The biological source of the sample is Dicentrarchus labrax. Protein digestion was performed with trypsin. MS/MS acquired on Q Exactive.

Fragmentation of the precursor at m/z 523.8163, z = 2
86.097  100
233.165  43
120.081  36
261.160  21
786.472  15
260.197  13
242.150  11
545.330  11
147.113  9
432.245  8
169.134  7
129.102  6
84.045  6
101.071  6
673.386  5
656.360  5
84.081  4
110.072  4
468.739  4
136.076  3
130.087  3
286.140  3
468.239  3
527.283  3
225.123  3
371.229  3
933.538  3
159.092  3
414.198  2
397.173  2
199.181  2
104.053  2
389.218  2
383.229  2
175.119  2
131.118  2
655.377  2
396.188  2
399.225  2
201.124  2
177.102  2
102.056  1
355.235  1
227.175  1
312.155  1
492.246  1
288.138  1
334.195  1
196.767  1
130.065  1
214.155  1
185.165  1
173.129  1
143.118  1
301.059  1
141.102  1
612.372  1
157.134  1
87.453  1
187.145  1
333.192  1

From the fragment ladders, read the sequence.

Precursor at m/z 523.8163 and 2+, hence neutral mass 1045.618 Da.

For the y series, read from the C-terminus and start from water plus a proton (19.018):
y1 147.113: +128.095 = K
y2 260.197: +113.084 = L/I
y4 432.245: +172.048 = perhaps D + G (order unknown)
y5 545.330: +113.085 = L/I
y6 673.386: +128.056 = Q
y7 786.472: +113.086 = L/I
y8 933.538: +147.066 = F
Intact peptide (MH+) less the final y ion: 113.09 = L/I

Combined: LFLQL[172.048]LK. These steps give only the mass of each gap. L = Leu or Ile.

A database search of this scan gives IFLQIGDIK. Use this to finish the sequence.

172.048 Da is GD, whose residues add up to 172.048.
Its calculated mass is 1045.617 Da, and the precursor gives 1045.618.

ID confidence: 0.99
Fragment ions: immonium Q-NH3 84.045, immonium K-NH3 84.081, immonium L/I 86.097, immonium Q 101.071, immonium F 120.081, y1-H2O 129.102, y1-NH3 130.087, y1 147.113, internal LQ-CO 214.155, a2 233.165, internal LQ 242.150, y2 260.197, b2 261.160, internal IGD 286.140, internal LQI 355.235, internal FLQ 389.218, internal IGDI 399.225, internal QIGD 414.198, y4 432.245, y5 545.330, b6-NH3 655.377, y6-NH3 656.360, y6 673.386, y7 786.472, y8 933.538